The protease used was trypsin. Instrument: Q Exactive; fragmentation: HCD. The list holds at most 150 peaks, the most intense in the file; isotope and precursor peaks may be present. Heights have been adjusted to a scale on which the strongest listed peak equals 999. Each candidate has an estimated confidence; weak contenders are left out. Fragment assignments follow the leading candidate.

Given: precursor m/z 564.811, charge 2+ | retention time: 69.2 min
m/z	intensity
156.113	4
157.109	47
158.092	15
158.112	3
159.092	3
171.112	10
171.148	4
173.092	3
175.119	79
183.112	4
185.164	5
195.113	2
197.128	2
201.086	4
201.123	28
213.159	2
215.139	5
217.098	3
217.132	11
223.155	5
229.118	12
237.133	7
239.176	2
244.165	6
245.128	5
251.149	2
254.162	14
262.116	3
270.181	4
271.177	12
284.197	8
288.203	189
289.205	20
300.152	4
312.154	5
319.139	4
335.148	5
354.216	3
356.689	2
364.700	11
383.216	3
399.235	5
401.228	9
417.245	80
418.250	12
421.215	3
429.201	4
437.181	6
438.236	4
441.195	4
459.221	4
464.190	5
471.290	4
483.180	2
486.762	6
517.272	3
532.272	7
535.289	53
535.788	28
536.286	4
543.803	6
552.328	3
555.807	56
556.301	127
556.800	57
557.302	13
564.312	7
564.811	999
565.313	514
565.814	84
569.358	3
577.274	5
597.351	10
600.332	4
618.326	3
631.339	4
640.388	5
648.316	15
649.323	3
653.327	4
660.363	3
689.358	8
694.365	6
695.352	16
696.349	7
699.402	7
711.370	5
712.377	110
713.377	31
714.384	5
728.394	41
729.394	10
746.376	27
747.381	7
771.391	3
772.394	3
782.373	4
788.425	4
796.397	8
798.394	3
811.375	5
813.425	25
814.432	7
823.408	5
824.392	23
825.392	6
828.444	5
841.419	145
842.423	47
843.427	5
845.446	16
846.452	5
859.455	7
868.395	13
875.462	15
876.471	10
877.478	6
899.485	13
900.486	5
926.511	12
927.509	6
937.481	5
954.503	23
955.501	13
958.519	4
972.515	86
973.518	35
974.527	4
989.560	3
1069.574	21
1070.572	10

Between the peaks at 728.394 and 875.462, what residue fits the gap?
The gap amounts to 147.068; the matching residue is phenylalanine (F) at residue mass 147.068.

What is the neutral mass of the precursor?
1127.607 Da, i.e. (m/z − 1.00728) × 2.

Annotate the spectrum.
y1 175.119, y2 288.203, y3 417.245, y4 532.272, y5 631.339, y6 728.394, y6^2 364.700, y7 875.462, y7^2 438.236, y8 972.515, y8^2 486.762, b2 254.162, b3 401.228, b5 597.351, b6 712.377, b6^2 356.689, b7 841.419, b7^2 421.215, b8 954.503, y1-H2O 157.109, y1-NH3 158.092, y2-NH3 271.177, y3-H2O 399.235, y6-NH3 711.370, b2-NH3 237.133, b3-H2O 383.216, b6-H2O 694.365, b6-NH3 695.352, b7-H2O 823.408, b7-NH3 824.392, b8-NH3 937.481, a5 569.358, a7 813.425, a8 926.511, parent-H2O^2 555.807, parent-NH3^2 556.301, parent^2 564.811, PV internal 197.128, PF-CO internal 217.132, PF internal 245.128, PVD internal 312.154, PVDE internal 441.195, FPVD internal 459.221, y1-H2O M+1 158.112, y2 M+1 289.205, y3 M+1 418.250, parent-NH3^2 M+1 556.800, parent-NH3^2 M+2 557.302, parent^2 M+1 565.313, parent^2 M+2 565.814, b6 M+1 713.377, b6 M+2 714.384, y6 M+1 729.394, a7 M+1 814.432, b7-NH3 M+1 825.392, b7 M+1 842.423, b7 M+2 843.427, y7 M+1 876.471, y7 M+2 877.478, a8 M+1 927.509, b8 M+1 955.501, y8 M+1 973.518, y8 M+2 974.527

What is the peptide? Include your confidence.
* RPFPVDEIR (high, 99%)

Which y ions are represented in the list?
y1, y2, y3, y4, y5, y6, y7 and y8.

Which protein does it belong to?
Ferredoxin oxidoreductase alpha subunit (forA2, O67229), residues 312 to 320.